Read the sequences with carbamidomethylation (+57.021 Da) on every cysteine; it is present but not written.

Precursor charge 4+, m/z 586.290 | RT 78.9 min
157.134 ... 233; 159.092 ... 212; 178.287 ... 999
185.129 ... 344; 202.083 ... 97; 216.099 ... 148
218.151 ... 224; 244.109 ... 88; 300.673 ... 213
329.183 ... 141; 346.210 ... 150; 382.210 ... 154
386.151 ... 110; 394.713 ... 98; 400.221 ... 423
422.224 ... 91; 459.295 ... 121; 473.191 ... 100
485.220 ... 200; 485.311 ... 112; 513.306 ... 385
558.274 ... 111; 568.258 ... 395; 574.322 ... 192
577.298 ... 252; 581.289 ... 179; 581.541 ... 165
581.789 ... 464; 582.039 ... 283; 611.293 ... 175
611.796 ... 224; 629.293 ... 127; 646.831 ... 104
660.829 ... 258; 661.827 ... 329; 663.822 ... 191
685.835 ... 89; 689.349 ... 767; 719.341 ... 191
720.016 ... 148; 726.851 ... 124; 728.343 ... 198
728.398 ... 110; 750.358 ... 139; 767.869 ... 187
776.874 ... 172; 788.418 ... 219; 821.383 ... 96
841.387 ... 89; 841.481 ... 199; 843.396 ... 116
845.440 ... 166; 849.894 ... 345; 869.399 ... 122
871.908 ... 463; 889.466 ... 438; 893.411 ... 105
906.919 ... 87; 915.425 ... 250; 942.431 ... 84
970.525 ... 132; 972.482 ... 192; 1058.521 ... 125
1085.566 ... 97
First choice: no reliable match
Observed mass: 2341.131 Da

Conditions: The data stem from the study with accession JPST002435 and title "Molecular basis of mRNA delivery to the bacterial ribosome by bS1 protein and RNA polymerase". Derived from Escherichia coli. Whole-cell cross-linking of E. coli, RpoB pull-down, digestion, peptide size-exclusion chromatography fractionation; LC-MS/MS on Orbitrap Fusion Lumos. Sample details: fraction: peptide SEC fraction 7. Protein digestion was performed with trypsin. Tandem mass spectra were obtained on Orbitrap Fusion Lumos by means of HCD fragmentation.